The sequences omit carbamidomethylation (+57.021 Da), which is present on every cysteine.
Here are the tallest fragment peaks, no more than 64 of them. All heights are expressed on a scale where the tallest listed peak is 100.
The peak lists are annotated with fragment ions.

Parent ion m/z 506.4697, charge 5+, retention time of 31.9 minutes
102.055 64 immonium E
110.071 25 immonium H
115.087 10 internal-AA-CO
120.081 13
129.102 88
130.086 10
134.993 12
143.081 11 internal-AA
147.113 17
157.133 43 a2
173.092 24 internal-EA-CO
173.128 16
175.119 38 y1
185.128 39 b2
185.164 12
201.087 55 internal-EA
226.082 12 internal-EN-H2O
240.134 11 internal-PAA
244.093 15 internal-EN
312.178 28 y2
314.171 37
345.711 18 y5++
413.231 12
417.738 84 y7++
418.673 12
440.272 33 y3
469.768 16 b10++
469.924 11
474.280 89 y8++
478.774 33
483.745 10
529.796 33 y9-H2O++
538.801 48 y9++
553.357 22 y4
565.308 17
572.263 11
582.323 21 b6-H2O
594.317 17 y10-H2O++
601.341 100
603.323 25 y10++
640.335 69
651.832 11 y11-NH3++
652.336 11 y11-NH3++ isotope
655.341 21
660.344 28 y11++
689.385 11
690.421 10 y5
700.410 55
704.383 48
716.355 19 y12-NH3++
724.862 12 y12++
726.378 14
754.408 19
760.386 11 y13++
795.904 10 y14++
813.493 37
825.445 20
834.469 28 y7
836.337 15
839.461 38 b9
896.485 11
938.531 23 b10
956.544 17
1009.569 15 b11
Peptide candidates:
#1 LASEAKPAAVAAENEEIGSHIKHR	0.99
Modifications: none
Calculated monoisotopic mass: 2527.3143 Da
Taxon: Homo sapiens
Measured neutral mass: 2527.312 Da

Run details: The biological material was derived from Homo sapiens. Experimental condition: run type: fraction series; material: ureter tissue; clinical group: healthy; extract: whole tissue protein extract, OFFGel isoelectric focusing prefractionation, tryptic digest; method: Q Exactive, 120 min reversed-phase gradient, DDA; fraction: OFFGel fraction 5. The proteins had been digested by trypsin. The peptide ions were fragmented by HCD.